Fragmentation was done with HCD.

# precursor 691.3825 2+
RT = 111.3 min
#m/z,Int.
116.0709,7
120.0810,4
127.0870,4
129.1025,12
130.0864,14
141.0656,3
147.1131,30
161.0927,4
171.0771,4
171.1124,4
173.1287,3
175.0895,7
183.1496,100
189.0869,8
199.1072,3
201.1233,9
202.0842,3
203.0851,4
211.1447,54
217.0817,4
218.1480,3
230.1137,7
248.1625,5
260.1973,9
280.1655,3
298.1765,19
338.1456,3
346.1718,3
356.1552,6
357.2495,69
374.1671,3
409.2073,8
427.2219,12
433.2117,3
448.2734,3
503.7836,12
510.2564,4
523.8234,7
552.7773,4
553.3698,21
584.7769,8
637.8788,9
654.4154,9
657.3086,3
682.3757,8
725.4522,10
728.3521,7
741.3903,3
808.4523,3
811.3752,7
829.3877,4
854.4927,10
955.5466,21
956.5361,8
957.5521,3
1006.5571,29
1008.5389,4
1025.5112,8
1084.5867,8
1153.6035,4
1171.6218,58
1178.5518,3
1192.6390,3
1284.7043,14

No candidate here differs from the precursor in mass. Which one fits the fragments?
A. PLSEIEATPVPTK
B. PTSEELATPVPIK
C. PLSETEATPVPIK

C. The b and y ions that match come to 9 for A, 12 for B and 18 for C.

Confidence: very high
Assignments: 147.1131 is y1, 260.1973 is y2, 357.2495 is y3, 553.3698 is y5, 654.4154 is y6, 725.4522 is y7, 854.4927 is y8, 955.5466 is y9, 1084.5867 is y10, 1171.6218 is y11, 1284.7043 is y12, 211.1447 is b2, 298.1765 is b3, 427.2219 is b4, 657.3086 is b6, 728.3521 is b7, 829.3877 is b8, 1025.5112 is b10, 129.1025 is y1-H2O, 130.0864 is y1-NH3, 1153.6035 is y11-H2O, 280.1655 is b3-H2O, 409.2073 is b4-H2O, 510.2564 is b5-H2O, 811.3752 is b8-H2O, 183.1496 is a2, 682.3757 is precursor-H2O^2, 171.1124 is internal-TP-CO, 173.1287 is internal-LS-CO, 189.0869 is internal-SE-CO, 199.1072 is internal-TP, 201.1233 is internal-LS, 217.0817 is internal-SE